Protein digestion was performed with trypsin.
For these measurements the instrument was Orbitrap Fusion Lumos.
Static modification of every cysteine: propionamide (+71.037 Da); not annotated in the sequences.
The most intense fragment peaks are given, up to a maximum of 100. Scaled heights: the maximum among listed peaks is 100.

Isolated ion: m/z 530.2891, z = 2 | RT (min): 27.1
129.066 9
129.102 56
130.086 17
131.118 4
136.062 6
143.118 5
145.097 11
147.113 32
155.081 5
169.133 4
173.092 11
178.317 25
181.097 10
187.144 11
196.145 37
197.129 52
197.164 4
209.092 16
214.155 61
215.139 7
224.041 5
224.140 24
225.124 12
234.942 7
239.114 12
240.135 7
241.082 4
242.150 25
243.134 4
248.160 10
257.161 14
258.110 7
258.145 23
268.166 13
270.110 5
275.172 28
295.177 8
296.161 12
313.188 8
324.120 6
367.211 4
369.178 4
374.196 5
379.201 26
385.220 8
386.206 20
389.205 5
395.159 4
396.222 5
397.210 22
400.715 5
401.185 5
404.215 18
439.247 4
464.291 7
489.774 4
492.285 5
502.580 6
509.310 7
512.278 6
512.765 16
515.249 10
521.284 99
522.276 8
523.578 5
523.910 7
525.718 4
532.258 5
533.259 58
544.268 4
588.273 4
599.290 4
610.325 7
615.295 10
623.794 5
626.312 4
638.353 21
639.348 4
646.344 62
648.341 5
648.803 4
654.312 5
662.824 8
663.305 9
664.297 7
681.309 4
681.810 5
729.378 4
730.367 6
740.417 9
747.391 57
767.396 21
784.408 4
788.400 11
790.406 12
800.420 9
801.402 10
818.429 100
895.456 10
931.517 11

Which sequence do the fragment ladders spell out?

Converting the precursor at m/z 530.2891 (2+) to neutral mass gives 1058.564 Da.

y series from the C-terminal end, starting value H2O + H+ (19.018):
y1 147.113: +128.095 = K
y2 275.172: +128.059 = Q
y3 404.215: +129.043 = E
y4 533.259: +129.044 = E
y5 646.344: +113.085 = L/I
y6 747.391: +101.047 = T
y7 818.429: +71.038 = A
y8 931.517: +113.088 = L/I
From the final y ion to the full peptide (MH+): 128.05 = Q

b ions in order from the N-terminus, measured from a proton (1.007):
b2 242.150: +241.143 = possibly L/I + Q (order not shown)
b3 313.188: +71.038 = A

Sequence matched: QLATLEEQK (theoretical mass 1058.561 Da). The ladders do not distinguish L from I.

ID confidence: high, 99%
Matched peaks:
* 147.113 = y1
* 275.172 = y2
* 404.215 = y3
* 533.259 = y4
* 646.344 = y5
* 747.391 = y6
* 374.196 = y6²⁺
* 818.429 = y7
* 931.517 = y8
* 242.150 = b2
* 313.188 = b3
* 129.102 = y1-H2O
* 130.086 = y1-NH3
* 257.161 = y2-H2O
* 258.145 = y2-NH3
* 386.206 = y3-H2O
* 515.249 = y4-H2O
* 729.378 = y6-H2O
* 730.367 = y6-NH3
* 800.420 = y7-H2O
* 801.402 = y7-NH3
* 400.715 = y7-H2O²⁺
* 224.140 = b2-H2O
* 225.124 = b2-NH3
* 295.177 = b3-H2O
* 296.161 = b3-NH3
* 396.222 = b4-H2O
* 397.210 = b4-NH3
* 509.310 = b5-H2O
* 638.353 = b6-H2O
* 767.396 = b7-H2O
* 895.456 = b8-H2O
* 214.155 = a2
* 521.284 = precursor-H2O²⁺
* 145.097 = internal-AT-CO
* 155.081 = internal-AT-H2O
* 173.092 = internal-AT
* 187.144 = internal-TL-CO
* 197.129 = internal-TL-H2O
* 215.139 = internal-TL
* 243.134 = internal-LE
* 258.110 = internal-EQ